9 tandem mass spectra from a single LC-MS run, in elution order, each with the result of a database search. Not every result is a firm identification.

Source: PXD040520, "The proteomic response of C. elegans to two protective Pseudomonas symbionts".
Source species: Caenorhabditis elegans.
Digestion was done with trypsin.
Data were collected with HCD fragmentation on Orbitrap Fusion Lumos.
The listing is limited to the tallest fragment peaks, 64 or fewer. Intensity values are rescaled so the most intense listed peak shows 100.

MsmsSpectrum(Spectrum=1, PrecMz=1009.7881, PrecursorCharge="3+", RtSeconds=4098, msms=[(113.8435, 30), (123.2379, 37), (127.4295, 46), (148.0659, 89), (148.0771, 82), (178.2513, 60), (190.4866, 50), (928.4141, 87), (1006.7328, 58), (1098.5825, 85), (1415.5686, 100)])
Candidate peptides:
1) KEGEIVLAGSNPSAEEGAEDDGSDEHVER with an M+1 precursor 0.60
Peak identities: 1415.5686 (y13) | 928.4141 (y8) | 1098.5825 (b11)

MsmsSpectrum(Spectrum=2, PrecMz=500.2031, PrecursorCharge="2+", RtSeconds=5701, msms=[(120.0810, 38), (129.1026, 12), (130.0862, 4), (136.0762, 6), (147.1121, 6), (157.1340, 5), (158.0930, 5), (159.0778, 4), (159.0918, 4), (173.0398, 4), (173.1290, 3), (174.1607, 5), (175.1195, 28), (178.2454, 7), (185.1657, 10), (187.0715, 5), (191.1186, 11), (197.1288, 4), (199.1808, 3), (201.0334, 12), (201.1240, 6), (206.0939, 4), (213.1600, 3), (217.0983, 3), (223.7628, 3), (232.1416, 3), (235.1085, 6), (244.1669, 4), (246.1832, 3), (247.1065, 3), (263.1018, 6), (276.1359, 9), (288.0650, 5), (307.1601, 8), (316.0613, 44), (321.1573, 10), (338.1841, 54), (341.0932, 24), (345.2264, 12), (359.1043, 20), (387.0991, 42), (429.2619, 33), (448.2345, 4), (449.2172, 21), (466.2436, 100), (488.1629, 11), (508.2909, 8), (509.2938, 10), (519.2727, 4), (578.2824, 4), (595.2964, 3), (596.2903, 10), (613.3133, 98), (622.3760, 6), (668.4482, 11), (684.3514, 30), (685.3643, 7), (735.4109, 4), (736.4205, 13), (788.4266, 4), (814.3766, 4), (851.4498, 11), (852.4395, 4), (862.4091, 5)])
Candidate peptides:
1) C[+39.9949]GDAFQYR 0.75
Peak identities: 466.2436 (y3) | 613.3133 (y4) | 338.1841 (y2) | 316.0613 (b3) | 387.0991 (b4) | 120.0810 (imm F) | 684.3514 (y5) | 175.1195 (y1) | 449.2172 (y3-NH3) | 359.1043 (a4) | 201.0334 (b2) | 596.2903 (y4-NH3) | 321.1573 (y2-NH3) | 276.1359 (internal FQ) | 307.1601 (y4 2+) | 136.0762 (imm Y) | 187.0715 (internal DA) | 288.0650 (a3) | 158.0930 (y1-NH3) | 173.0398 (a2) | 448.2345 (y3-H2O) | 159.0778 (internal DA-CO)

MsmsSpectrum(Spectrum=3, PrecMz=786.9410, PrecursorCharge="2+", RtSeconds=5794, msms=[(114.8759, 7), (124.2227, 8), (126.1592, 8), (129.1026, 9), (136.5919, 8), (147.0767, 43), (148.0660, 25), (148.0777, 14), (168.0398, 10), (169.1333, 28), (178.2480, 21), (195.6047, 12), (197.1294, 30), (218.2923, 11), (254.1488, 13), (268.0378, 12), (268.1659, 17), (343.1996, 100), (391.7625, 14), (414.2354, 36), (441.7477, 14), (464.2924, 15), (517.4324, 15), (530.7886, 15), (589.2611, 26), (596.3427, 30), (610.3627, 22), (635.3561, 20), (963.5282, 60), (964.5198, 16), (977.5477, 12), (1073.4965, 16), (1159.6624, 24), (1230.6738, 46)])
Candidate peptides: unknown

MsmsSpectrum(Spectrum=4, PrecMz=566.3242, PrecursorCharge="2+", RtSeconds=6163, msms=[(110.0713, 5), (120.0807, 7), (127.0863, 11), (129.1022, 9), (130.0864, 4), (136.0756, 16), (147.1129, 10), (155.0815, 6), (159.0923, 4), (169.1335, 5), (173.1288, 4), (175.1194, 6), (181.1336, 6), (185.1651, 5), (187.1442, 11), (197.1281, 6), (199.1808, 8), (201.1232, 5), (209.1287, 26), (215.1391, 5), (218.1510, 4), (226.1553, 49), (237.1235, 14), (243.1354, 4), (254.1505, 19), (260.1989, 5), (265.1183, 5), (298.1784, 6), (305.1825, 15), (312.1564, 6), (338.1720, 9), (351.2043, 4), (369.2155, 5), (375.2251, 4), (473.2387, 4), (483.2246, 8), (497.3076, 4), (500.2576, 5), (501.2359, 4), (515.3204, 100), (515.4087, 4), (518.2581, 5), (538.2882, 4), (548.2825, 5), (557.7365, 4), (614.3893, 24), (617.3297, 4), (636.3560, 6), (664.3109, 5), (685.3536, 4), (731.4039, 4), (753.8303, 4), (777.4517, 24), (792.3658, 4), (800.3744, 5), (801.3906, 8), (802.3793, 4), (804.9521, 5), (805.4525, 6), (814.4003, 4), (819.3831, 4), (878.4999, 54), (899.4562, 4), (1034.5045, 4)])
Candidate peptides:
1) [+26.0157]-QVTYVPLSAK 0.85
Peak identities: 515.3204 (y5) | 878.4999 (y8) | 226.1553 (a2) | 614.3893 (y6) | 777.4517 (y7) | 254.1505 (b2) | 136.0756 (imm Y) | 305.1825 (y3) | 237.1235 (b2-NH3) | 127.0863 (a1) | 147.1129 (y1) | 338.1720 (b3-NH3) | 129.1022 (y1-H2O) | 298.1784 (internal PLS) | 197.1281 (internal VP) | 155.0815 (b1) | 518.2581 (b4) | 265.1183 (internal TY) | 369.2155 (internal PLSA) | 201.1232 (y2-NH3) | 169.1335 (internal VP-CO) | 130.0864 (y1-NH3) | 218.1510 (y2) | 501.2359 (b4-NH3) | 617.3297 (b5) | 497.3076 (y5-H2O)

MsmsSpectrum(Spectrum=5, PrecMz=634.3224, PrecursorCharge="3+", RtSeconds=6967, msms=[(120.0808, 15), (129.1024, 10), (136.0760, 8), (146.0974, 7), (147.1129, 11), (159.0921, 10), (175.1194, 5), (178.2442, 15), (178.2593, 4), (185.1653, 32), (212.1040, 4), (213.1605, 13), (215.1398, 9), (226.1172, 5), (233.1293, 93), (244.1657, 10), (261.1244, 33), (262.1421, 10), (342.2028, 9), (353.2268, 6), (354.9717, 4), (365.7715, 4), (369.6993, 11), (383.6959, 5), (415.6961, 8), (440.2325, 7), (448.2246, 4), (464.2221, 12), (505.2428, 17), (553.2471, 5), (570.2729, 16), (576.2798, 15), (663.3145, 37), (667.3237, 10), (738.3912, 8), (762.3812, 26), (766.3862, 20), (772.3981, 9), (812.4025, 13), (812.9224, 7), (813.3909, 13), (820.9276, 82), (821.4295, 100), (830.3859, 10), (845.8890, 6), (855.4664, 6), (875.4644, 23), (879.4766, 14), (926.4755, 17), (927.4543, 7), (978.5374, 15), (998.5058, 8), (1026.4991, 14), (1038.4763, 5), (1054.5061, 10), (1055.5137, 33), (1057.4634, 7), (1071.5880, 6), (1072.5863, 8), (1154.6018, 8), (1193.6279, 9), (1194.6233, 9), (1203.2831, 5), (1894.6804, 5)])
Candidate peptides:
1) [+26.0157]-FSPSNRDPVIVSAGWDK 0.80
Peak identities: 821.4295 (y15 2+ 13C) | 233.1293 (a2) | 820.9276 (y15 2+) | 663.3145 (y6) | 261.1244 (b2) | 185.1653 (internal VI-CO) | 762.3812 (y7) | 875.4644 (y8) | 505.2428 (y4) | 120.0808 (imm F) | 576.2798 (y5) | 1026.4991 (b9) | 213.1605 (internal VI) | 812.4025 (y15-NH3 2+) | 464.2221 (b8 2+) | 147.1129 (y1) | 262.1421 (y2) | 129.1024 (y1-H2O) | 830.3859 (b7) | 159.0921 (imm W) | 667.3237 (internal PSNRDP) | 772.3981 (y14 2+) | 415.6961 (b7 2+) | 998.5058 (a9) | 146.0974 (a1) | 1071.5880 (y10) | 448.2246 (y3)

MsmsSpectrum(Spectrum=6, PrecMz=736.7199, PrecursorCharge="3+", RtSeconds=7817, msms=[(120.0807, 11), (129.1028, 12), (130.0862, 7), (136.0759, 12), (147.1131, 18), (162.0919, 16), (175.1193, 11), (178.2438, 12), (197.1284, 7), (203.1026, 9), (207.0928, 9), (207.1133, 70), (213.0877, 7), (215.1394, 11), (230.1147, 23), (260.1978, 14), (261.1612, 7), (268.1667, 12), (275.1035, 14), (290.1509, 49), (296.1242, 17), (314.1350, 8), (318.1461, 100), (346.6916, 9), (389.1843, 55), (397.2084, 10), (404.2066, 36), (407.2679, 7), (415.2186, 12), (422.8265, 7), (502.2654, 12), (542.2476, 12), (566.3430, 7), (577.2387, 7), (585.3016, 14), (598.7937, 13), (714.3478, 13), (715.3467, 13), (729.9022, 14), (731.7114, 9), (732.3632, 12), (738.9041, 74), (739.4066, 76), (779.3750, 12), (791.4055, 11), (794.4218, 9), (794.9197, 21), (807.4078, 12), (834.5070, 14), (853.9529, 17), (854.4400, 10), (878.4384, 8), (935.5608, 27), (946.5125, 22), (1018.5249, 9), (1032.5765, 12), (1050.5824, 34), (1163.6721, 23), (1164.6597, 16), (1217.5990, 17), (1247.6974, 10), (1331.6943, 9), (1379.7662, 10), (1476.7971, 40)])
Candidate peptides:
1) [+26.0157]-YQALTEPSELDTGKELFIK 0.90
Peak identities: 318.1461 (b2) | 739.4066 (y13 2+ 13C) | 738.9041 (y13 2+) | 389.1843 (b3) | 290.1509 (a2) | 1476.7971 (y13) | 1050.5824 (y9) | 935.5608 (y8) | 1163.6721 (y10) | 794.9197 (y14-NH3 2+) | 147.1131 (y1) | 853.9529 (y15 2+) | 296.1242 (internal EPS-H2O) | 162.0919 (a1) | 585.3016 (b5-H2O) | 729.9022 (y13-H2O 2+) | 260.1978 (y2) | 834.5070 (y7) | 714.3478 (b6-H2O) | 1032.5765 (y9-H2O) | 129.1028 (y1-H2O) | 415.2186 (internal ALTE) | 502.2654 (b4) | 542.2476 (internal PSELD) | 136.0759 (imm Y) | 732.3632 (b6) | 120.0807 (imm F) | 215.1394 (internal LT) | 1379.7662 (y12) | 794.4218 (y14-H2O 2+) | 314.1350 (internal EPS) | 407.2679 (y3) | 197.1284 (internal LT-H2O) | 261.1612 (internal LF) | 130.0862 (y1-NH3)

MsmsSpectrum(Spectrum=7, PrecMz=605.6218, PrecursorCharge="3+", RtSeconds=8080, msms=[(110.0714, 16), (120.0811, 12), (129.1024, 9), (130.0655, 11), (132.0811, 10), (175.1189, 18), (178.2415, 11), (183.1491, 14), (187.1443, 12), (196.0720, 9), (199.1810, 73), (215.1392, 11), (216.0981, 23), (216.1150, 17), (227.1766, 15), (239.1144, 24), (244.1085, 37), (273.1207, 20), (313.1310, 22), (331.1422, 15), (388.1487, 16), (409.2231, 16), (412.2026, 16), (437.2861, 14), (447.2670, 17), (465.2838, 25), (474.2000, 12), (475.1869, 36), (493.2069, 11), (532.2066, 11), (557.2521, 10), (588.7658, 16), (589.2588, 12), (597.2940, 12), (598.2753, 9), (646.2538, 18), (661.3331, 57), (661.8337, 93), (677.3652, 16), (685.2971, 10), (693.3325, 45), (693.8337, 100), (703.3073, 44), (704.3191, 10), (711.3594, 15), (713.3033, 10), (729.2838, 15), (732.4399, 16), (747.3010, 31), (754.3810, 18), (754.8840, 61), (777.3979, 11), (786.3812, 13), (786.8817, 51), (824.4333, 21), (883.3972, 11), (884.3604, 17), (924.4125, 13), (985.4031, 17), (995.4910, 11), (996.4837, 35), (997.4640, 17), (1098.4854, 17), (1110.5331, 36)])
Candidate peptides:
1) GWSVPLPIM[+15.9949]ANSDFSR, carrying a sodium ion in place of a proton (+21.982 Da) at an undetermined site 0.40
Peak identities: 661.8337 (y12-CH4SO 2+ 13C) | 661.3331 (y12-CH4SO 2+) | 693.3325 (y12 2+) | 244.1085 (b2) | 747.3010 (y6) | 313.1310 (b3-H2O) | 754.3810 (y14-CH4SO 2+) | 175.1189 (y1) | 216.1150 (a2) | 409.2231 (y3) | 412.2026 (b4-H2O) | 729.2838 (y6-H2O) | 331.1422 (b3) | 786.3812 (y14 2+) | 120.0811 (imm F)

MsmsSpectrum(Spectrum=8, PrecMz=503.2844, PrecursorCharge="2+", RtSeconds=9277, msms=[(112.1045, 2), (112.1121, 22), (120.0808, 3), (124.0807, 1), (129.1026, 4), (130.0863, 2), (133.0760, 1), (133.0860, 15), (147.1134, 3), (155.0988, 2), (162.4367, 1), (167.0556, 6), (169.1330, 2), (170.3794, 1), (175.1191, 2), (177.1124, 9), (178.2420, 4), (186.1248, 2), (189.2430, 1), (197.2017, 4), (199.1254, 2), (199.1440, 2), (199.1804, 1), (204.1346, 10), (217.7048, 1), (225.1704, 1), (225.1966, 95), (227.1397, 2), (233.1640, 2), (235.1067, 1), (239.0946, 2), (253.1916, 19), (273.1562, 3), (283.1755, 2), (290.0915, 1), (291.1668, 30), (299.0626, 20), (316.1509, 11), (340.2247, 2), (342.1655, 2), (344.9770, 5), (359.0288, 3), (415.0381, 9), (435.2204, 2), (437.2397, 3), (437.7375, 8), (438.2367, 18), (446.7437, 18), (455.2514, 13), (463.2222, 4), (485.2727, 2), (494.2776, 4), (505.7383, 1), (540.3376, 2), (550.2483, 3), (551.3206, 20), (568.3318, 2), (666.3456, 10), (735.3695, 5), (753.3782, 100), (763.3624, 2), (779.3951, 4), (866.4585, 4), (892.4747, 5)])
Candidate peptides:
1) [+26.0157]-LLSDLFSGK 0.75
Peak identities: 753.3782 (y7) | 225.1966 (a2) | 291.1668 (y3) | 112.1121 (a1) | 551.3206 (y5) | 253.1916 (b2) | 438.2367 (y4) | 455.2514 (b4) | 316.1509 (internal LSD) | 666.3456 (y6) | 204.1346 (y2) | 735.3695 (y7-H2O) | 494.2776 (precursor-H2O 2+) | 866.4585 (y8) | 463.2222 (internal SDLF) | 129.1026 (y1-H2O) | 437.2397 (b4-H2O) | 147.1134 (y1) | 273.1562 (y3-H2O) | 120.0808 (imm F) | 340.2247 (b3) | 540.3376 (a5) | 186.1248 (y2-H2O) | 568.3318 (b5) | 130.0863 (y1-NH3) | 235.1067 (internal FS)

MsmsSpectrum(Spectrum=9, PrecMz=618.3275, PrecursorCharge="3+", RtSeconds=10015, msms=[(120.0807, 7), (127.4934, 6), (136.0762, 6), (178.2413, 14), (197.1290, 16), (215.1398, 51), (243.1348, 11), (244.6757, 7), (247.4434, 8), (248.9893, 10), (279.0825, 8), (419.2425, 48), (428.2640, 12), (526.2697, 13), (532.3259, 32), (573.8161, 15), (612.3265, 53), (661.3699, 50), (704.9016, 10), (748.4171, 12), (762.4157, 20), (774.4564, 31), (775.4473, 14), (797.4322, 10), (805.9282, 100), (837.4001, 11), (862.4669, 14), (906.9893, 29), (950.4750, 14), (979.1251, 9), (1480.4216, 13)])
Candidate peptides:
1) ELSDELKELLELPFR and a sodium ion in place of a proton (+21.982 Da), position not fixed by the fragments 0.90
Peak identities: 805.9282 (y13 2+) | 612.3265 (precursor-H2O 3+) | 215.1398 (a2) | 661.3699 (y5) | 419.2425 (y3) | 532.3259 (y4) | 774.4564 (y6) | 762.4157 (y12 2+) | 862.4669 (y14 2+) | 837.4001 (b7) | 243.1348 (b2) | 704.9016 (y11 2+) | 120.0807 (imm F)